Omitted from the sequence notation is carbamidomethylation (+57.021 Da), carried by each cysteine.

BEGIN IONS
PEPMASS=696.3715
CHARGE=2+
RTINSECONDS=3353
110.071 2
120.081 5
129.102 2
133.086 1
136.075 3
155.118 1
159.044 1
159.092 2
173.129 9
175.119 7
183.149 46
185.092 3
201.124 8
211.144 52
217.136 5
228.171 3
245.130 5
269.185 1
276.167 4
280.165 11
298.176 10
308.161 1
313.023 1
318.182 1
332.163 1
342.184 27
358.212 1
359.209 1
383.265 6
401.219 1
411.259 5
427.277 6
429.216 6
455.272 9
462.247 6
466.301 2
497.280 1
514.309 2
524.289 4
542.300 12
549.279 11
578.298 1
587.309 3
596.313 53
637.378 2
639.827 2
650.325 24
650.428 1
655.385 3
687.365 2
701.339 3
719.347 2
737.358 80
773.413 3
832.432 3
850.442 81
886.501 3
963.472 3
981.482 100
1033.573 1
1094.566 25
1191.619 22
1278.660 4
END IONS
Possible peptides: {"LSPLMLSTSWTR": 0.99}
Molecular formula: C62H102N16O18S
Theoretical neutral mass: 1390.7279 Da
Precursor mass error: +0.4 ppm
Protein match: Lysosomal alpha-glucosidase (GAA, P10253)
Position in protein: 264-275
Precursor neutral mass: 1390.728 Da
Fragment assignments: y1 +R (175.119), y2 +T (276.167), y3 +W (462.247), y4 +S (549.279), y5 +T (650.325), y6 +S (737.358), y7 +L (850.442), y8 +M (981.482), y9 +L (1094.566), y10 +P (1191.619), y10^2 (596.313), y11 +S (1278.660), y11^2 (639.827), b2 +LS (201.124), b3 +P (298.176), b4 +L (411.259), b5 +M (542.300), b6 +L (655.385), y6-H2O (719.347), y7-H2O (832.432), y8-H2O (963.472), y10-H2O^2 (587.309), b3-H2O (280.165), b5-H2O (524.289), b6-H2O (637.378), a2 (173.129), a4 (383.265), a5 (514.309), p-H2O^2 (687.365), int(PL-CO) (183.149), int(SP) (185.092), int(PL) (211.144), int(LM-CO) (217.136), int(LM) (245.130), int(MLS) (332.163), int(PLM) (342.184), int(SPLM) (429.216), int(PLML) (455.272), Imm-W (159.092)

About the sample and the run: Taxon: Homo sapiens. Tandem mass spectra were obtained by HCD.